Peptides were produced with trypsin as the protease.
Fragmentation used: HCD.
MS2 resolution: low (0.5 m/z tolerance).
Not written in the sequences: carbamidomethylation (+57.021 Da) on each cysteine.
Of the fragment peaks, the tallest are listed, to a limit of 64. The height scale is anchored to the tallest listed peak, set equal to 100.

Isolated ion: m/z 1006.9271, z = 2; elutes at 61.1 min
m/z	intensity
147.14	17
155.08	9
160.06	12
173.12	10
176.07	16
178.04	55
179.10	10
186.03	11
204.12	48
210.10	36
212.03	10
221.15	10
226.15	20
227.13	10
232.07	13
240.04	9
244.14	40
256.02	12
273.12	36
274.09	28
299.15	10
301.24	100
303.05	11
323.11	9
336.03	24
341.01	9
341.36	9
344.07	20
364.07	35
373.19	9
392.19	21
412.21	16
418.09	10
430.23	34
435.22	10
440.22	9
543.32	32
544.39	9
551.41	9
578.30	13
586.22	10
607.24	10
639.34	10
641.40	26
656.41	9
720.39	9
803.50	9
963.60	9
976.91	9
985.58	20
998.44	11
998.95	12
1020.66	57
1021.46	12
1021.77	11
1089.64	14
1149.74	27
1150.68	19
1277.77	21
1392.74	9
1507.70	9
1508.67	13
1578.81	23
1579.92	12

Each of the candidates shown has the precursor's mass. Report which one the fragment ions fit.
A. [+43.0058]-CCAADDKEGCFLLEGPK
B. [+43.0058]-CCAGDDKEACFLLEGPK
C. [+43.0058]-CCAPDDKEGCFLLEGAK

The answer is A, [+43.0058]-CCAADDKEGCFLLEGPK.

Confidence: fairly confident, 90%
Peak labels:
147.14,y1
176.07,a1
204.12,b1
226.15,y2-H2O
244.14,y2
301.24,y3
336.03,a2
364.07,b2
412.21,y4-H2O
430.23,y4
435.22,b3
543.32,y5
544.39,y5 M+1
639.34,y11++ or y6-NH3
656.41,y6
803.50,y7
963.60,y8
1020.66,y9
1021.46,y9 M+1
1149.74,y10
1150.68,y10 M+1
1277.77,y11
1392.74,y12
1507.70,y13
1578.81,y14
1579.92,y14 M+1